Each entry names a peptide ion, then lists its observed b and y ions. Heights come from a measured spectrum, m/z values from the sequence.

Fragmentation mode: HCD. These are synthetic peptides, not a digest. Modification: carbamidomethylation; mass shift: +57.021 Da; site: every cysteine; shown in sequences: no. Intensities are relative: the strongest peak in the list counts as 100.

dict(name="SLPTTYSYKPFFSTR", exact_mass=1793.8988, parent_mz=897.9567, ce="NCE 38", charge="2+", ions=[
    (175.1190,12,"y1"),
    (201.1234,7,"b2"),
    (276.1666,4,"y2"),
    (363.1987,7,"y3"),
    (510.2671,6,"y4"),
    (566.7929,1,"y9++"),
    (648.3246,3,"y10++"),
    (657.3355,6,"y5"),
    (698.8484,6,"y11++"),
    (749.3723,5,"y12++"),
    (754.3882,100,"y6"),
    (797.8986,8,"y13++"),
    (882.4832,29,"y7"),
    (1045.5465,25,"y8"),
    (1132.5786,47,"y9"),
    (1295.6418,24,"y10"),
    (1396.6896,14,"y11"),
    (1497.7373,7,"y12"),
    (1594.7900,6,"y13")
])

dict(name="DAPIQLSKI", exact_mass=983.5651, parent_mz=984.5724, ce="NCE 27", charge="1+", ions=[
    (260.1969,10,"y2"),
    (284.1241,30,"b3"),
    (347.2289,14,"y3"),
    (397.2082,30,"b4"),
    (460.3130,35,"y4"),
    (525.2667,67,"b5"),
    (588.3715,40,"y5"),
    (638.3508,84,"b6"),
    (701.4556,4,"y6"),
    (725.3828,40,"b7"),
    (798.5084,100,"y7"),
    (853.4778,13,"b8"),
    (869.5455,57,"y8")
])

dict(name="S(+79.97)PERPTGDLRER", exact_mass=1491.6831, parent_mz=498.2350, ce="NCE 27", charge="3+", ions=[
    (175.1190,2,"y1"),
    (287.1770,100,"y4++"),
    (472.2514,5,"y8++"),
    (550.3020,1,"y9++"),
    (920.3510,7,"b8")
])

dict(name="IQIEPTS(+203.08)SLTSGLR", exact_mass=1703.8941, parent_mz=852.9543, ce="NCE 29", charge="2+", ions=[
    (175.1190,3,"y1"),
    (242.1499,100,"b2"),
    (355.2340,31,"b3"),
    (484.2766,23,"b4"),
    (533.3042,2,"y5"),
    (1023.5317,4,"y8"),
    (1124.5793,4,"y9"),
    (1221.6321,91,"y10"),
    (1350.6747,26,"y11"),
    (1463.7588,31,"y12")
])

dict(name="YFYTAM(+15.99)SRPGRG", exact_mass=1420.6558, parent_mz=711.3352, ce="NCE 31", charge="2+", ions=[
    (232.1404,7,"y2"),
    (311.1390,100,"b2"),
    (315.1775,7,"y6++"),
    (386.2146,77,"y4"),
    (474.2024,17,"b3"),
    (556.2693,10,"y10++"),
    (575.2500,8,"b4"),
    (629.3478,13,"y6"),
    (629.8035,11,"y11++"),
    (673.8192,19,"b11++"),
    (948.4680,10,"y9"),
    (1036.4557,14,"b8")
])

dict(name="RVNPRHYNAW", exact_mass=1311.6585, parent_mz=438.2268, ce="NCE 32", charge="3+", ions=[
    (205.0972,28,"y1"),
    (256.1768,1,"b2"),
    (276.1343,8,"y2"),
    (312.1904,14,"b5++"),
    (370.2197,8,"b3"),
    (380.7199,41,"b6++"),
    (462.2516,25,"b7++"),
    (467.2725,3,"b4"),
    (519.2730,100,"b8++"),
    (554.7916,23,"b9++"),
    (623.3736,9,"b5")
])

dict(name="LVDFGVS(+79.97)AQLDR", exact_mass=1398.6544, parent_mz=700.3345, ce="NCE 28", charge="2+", ions=[
    (175.1190,39,"y1"),
    (213.1598,69,"b2"),
    (290.1459,16,"y2"),
    (328.1867,100,"b3"),
    (403.2299,25,"y3"),
    (463.2106,10,"y8++"),
    (475.2551,10,"b4"),
    (531.2885,28,"y4"),
    (532.2766,22,"b5"),
    (536.7448,26,"y9++"),
    (602.3256,32,"y5"),
    (631.3450,9,"b6"),
    (643.7925,8,"y11++"),
    (769.3240,78,"y6"),
    (868.3924,15,"y7"),
    (925.4139,66,"y8"),
    (1072.4823,38,"y9"),
    (1187.5093,80,"y10")
])

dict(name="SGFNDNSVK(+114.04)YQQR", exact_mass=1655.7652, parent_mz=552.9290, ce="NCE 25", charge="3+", ions=[
    (145.0608,23,"b2"),
    (175.1190,9,"y1"),
    (292.1292,13,"b3"),
    (297.6534,6,"y4++"),
    (303.1775,20,"y2"),
    (406.1721,4,"b4"),
    (418.7223,72,"y5++"),
    (431.2361,37,"y3"),
    (468.2565,15,"y6++"),
    (511.7725,13,"y7++"),
    (521.1990,6,"b5"),
    (532.2438,6,"b9++"),
    (568.7940,18,"y8++"),
    (594.2994,100,"y4"),
    (626.3074,34,"y9++"),
    (635.2420,4,"b6"),
    (683.3289,84,"y10++"),
    (722.2740,8,"b7"),
    (756.8631,53,"y11++"),
    (785.3738,29,"y12++"),
    (821.3424,6,"b8"),
    (836.4373,44,"y5"),
    (935.5057,7,"y6"),
    (1022.5378,6,"y7"),
    (1063.4803,3,"b9"),
    (1136.5807,2,"y8"),
    (1251.6077,1,"y9")
])

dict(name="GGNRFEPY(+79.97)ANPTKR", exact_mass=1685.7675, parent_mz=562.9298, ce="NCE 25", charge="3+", ions=[
    (175.1190,10,"y1"),
    (251.1608,32,"y4++"),
    (303.2139,2,"y2"),
    (308.1823,10,"y5++"),
    (331.1562,2,"b6++"),
    (343.7008,7,"y6++"),
    (379.6826,16,"b7++"),
    (385.1942,5,"b4"),
    (404.2616,5,"y3"),
    (501.1975,26,"b8++"),
    (501.3144,59,"y4"),
    (513.7421,97,"y8++"),
    (532.2626,9,"b5"),
    (536.7160,23,"b9++"),
    (593.7375,13,"b10++"),
    (615.3573,18,"y5"),
    (661.3052,100,"b6"),
    (686.3944,17,"y6"),
    (929.4241,7,"y7"),
    (1001.3877,7,"b8"),
    (1026.4768,9,"y8"),
    (1072.4248,13,"b9"),
    (1186.4678,16,"b10")
])

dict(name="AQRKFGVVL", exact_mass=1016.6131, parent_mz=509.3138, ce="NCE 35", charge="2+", ions=[
    (132.1019,19,"y1"),
    (200.1030,15,"b2"),
    (231.1703,56,"y2"),
    (316.1874,4,"b5++"),
    (344.6981,11,"b6++"),
    (356.2041,15,"b3"),
    (394.2323,100,"b7++"),
    (443.7665,56,"b8++"),
    (484.2990,19,"b4"),
    (631.3674,15,"b5"),
    (688.3889,33,"b6"),
    (787.4573,85,"b7"),
    (818.5247,4,"y7"),
    (886.5258,7,"b8")
])

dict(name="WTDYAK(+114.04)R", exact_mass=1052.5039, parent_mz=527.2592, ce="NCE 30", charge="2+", ions=[
    (175.1190,13,"y1"),
    (288.1343,16,"b2"),
    (326.1823,2,"y4++"),
    (403.1612,5,"b3"),
    (417.2568,8,"y2"),
    (434.2196,2,"y6++"),
    (488.2939,21,"y3"),
    (651.3573,34,"y4"),
    (766.3842,100,"y5"),
    (867.4319,68,"y6")
])

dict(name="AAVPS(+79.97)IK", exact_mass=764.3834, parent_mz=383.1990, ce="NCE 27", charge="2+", ions=[
    (143.0815,100,"b2"),
    (147.1128,50,"y1"),
    (242.1499,24,"b3"),
    (260.1969,32,"y2"),
    (262.6276,16,"y4++"),
    (312.1618,21,"y5++"),
    (339.2027,10,"b4"),
    (427.1952,12,"y3"),
    (524.2480,67,"y4"),
    (623.3164,51,"y5"),
    (694.3535,19,"y6")
])